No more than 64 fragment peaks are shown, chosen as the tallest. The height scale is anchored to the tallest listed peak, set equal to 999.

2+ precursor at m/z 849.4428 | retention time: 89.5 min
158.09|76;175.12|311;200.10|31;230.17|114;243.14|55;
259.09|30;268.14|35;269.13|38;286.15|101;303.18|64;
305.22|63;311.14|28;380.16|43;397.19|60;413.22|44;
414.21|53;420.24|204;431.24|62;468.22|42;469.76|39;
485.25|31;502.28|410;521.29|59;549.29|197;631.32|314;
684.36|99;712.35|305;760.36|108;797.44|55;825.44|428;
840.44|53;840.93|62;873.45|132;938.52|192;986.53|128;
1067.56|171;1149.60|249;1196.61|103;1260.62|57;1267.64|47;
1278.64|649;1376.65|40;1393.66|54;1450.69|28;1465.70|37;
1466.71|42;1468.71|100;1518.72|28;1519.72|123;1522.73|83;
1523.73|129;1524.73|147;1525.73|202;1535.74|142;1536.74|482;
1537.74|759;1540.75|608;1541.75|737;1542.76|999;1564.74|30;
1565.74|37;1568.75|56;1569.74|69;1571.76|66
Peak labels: 175.12 -> y1 +R, 303.18 -> y2 +Q, 431.24 -> y3 +Q, 502.28 -> y4 +A, 631.32 -> y5 +E, 760.36 -> y6 +E, 873.45 -> y7 +L, 986.53 -> y8 +L, 1149.60 -> y9 +Y, 1278.64 -> y10 +E, 420.24 -> b1 +[TMTpro]-D, 549.29 -> b2 +E, 712.35 -> b3 +Y, 825.44 -> b4 +L, 938.52 -> b5 +L, 1067.56 -> b6 +E, 1196.61 -> b7 +E, 1267.64 -> b8 +A, 158.09 -> y1-NH3, 286.15 -> y2-NH3, 414.21 -> y3-NH3, 485.25 -> y4-NH3, 1260.62 -> y10-H2O, 521.29 -> a2, 684.36 -> a3, 797.44 -> a4, 840.44 -> p-H2O^2, 840.93 -> p-NH3^2, 200.10 -> internal AQ, 243.14 -> internal LE, 259.09 -> internal EE, 305.22 -> cleaved tag
Rank 1: [TMTpro]-DEYLLEEAQQR - confident, 99%
Modifications: a TMTpro tag on the N-terminus
Elemental formula: C67[13C]7H117N17[15N]2O26
Calculated mass: 1696.8593 Da
Precursor mass error: +6.9 ppm
Matched intensity: 47%
Cleavages seen: 10 of 10
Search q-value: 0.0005
Protein: Protein Shroom2 (Shroom2, A2ALU4)
Location: 1222-1232
Protein's organism: Mus musculus

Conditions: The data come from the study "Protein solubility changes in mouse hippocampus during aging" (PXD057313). The sample material stems from Mus musculus. Hippocampal tissue fractions run on short gels, in-gel trypsin digestion, TMT18-plex labelling, pooled, basic pH RP fractionation, nano C18 90 min gradient LC-MS/MS on Orbitrap Exploris 480, data-dependent HCD. Protease: trypsin. Spectra were acquired by HCD fragmentation; the instrument was Orbitrap Exploris 480.